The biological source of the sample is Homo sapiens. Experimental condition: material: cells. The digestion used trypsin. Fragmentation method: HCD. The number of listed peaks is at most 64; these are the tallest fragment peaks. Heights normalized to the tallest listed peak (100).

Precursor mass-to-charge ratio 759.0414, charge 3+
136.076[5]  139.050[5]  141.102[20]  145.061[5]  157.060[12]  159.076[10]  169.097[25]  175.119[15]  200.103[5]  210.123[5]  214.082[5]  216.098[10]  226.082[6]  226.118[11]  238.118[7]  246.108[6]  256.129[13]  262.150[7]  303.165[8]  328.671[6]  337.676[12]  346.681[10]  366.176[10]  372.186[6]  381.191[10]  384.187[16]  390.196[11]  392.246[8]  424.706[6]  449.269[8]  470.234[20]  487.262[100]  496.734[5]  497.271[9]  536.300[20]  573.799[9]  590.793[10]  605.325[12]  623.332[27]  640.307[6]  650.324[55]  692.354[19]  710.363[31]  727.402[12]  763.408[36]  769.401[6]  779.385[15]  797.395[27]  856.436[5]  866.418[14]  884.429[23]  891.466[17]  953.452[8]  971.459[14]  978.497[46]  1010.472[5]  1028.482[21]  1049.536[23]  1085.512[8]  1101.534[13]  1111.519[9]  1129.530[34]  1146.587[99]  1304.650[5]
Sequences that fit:
  [+304.2071]-SGSSSSSSGTPASQLYPQSR (0.99)
Modified residues: a TMTpro tag on the N-terminus; Molecular formula: C87[13C]7H152N26[15N]2O37; Calculated monoisotopic mass: 2274.1049 Da; Precursor mass error: -1.1 ppm; Protein: Kinesin-like protein KIF3B (KIF3B, O15066); Neutral mass: 2274.102 Da
Fragment matches: 175.119 y1, 262.150 y2, 487.262 y4, 650.324 y5, 763.408 y6, 891.466 y7, 978.497 y8, 1049.536 y9, 1146.587 y10, 573.799 y10++, 1304.650 y12, 392.246 b1, 449.269 b2, 536.300 b3, 623.332 b4, 710.363 b5, 797.395 b6, 884.429 b7, 971.459 b8, 1028.482 b9, 1129.530 b10, 470.234 y4-NH3, 605.325 b4-H2O, 692.354 b5-H2O, 779.385 b6-H2O, 866.418 b7-H2O, 953.452 b8-H2O, 1010.472 b9-H2O, 1111.519 b10-H2O, 769.401 a6, 856.436 a7, 1101.534 a10, 141.102 internal PA-CO, 145.061 internal GS, 159.076 internal GT, 169.097 internal PA, 216.098 internal SQ, 226.118 internal PQ, 238.118 internal GTP-H2O, 246.108 internal SGT, 256.129 internal GTP, 384.187 internal PASQ, 497.271 internal PASQL, 136.076 imm(Y)